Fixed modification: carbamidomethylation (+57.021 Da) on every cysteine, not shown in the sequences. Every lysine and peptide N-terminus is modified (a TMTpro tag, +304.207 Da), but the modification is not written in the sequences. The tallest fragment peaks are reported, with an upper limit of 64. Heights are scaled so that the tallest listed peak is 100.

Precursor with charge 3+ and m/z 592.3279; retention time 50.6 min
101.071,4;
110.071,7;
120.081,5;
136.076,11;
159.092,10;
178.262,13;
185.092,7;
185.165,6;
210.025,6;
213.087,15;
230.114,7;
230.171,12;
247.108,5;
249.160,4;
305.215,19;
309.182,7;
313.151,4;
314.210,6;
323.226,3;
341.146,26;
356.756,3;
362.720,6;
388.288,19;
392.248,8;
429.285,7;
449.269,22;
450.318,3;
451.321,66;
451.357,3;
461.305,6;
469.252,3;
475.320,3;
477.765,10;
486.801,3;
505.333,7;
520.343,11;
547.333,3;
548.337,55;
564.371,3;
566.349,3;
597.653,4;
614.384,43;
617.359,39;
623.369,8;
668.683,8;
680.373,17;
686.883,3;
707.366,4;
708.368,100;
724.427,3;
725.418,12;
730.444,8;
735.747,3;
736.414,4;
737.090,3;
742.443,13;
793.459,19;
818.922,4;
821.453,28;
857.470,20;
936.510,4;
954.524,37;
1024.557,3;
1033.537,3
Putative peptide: SGVCIPDQYK
Assignment confidence: 99%
Chemical formula: C66[13C]14H129N15[15N]4O23S | Calculated mass: 1773.9581 Da | Precursor mass error: +2.1 ppm | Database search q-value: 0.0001 | Species: Mus musculus
Assigned peaks: b4 (708.368); y1 (451.321); b3 (548.337); y2 (614.384); y5 (954.524); b5 (821.453); int PDQ (341.146); b2 (449.269); y4 (857.470); tag ion (305.215); a5 (793.459); a4 (680.373); int PD (213.087); y3 (742.443); y3-NH3 (725.418); imm(Y) (136.076); a3 (520.343); y5^2 (477.765); b1 (392.248); int PD-CO (185.092); imm(Q) (101.071); y5-H2O (936.510); b7 (1033.537); y5-NH3^2 (469.252)

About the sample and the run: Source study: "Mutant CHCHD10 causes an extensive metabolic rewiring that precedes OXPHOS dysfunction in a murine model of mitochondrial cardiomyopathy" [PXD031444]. The sample comes from Mus musculus. Sample details: material: heart. Cleavage enzyme: trypsin. Acquisition: HCD on Orbitrap Fusion Lumos.